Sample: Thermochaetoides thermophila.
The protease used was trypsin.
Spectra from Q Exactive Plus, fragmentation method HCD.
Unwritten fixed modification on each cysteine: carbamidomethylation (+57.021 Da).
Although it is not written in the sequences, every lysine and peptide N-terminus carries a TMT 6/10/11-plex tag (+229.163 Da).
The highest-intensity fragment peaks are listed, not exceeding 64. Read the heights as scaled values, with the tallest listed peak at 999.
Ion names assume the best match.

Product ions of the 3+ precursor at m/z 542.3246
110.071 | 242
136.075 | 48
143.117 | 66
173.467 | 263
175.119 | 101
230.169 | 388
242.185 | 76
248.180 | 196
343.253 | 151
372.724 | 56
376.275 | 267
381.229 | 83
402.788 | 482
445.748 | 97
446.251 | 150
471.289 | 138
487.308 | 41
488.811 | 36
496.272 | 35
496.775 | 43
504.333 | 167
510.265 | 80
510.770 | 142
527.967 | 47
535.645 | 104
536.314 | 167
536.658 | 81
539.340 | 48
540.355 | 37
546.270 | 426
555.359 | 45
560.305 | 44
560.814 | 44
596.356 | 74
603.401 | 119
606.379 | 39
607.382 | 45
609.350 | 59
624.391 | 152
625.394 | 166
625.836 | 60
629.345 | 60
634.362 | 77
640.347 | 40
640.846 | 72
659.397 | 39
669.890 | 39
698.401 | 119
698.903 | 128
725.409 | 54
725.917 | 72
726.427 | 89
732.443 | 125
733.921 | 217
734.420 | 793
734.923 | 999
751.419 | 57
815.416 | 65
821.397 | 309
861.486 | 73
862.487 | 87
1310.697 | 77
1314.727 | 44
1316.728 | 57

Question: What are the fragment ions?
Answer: whole tag at 230.169; y1 at 376.275; y3^2+ at 402.788; y5^2+ at 488.811; y7^2+ at 596.356; y8^2+ at 669.890; b6 at 821.397

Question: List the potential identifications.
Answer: GFSQGDAKK - near certain, 98%